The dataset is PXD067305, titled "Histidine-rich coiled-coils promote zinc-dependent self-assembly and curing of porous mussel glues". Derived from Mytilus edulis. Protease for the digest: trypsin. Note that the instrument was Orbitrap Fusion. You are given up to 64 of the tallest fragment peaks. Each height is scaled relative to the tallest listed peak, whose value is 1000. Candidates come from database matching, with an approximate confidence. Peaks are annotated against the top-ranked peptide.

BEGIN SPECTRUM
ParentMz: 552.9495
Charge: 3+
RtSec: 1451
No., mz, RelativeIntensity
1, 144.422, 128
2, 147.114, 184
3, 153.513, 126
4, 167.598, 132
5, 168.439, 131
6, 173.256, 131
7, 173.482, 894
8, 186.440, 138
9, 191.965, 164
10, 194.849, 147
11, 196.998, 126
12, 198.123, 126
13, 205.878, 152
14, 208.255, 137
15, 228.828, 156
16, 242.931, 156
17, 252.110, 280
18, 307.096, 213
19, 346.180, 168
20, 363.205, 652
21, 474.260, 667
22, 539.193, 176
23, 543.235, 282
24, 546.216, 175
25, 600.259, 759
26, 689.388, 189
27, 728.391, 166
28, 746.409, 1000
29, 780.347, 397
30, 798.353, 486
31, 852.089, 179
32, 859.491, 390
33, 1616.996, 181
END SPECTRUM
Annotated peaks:
147.114: y_1
474.260: y_4
689.388: y_6
746.409: y_7
859.491: y_8
252.110: b_2
543.235: b_4
600.259: b_5
798.353: b_7
728.391: y_7-H2O
780.347: b_7-H2O
First choice: HNYQGPTIGSKPTEK - 99%
Chemical formula: C72H113N21O24
Protein: Transgelin (MEDL_50287, A0A8S3UAI8)
Position in protein: 173-187
Taxon: Mytilus edulis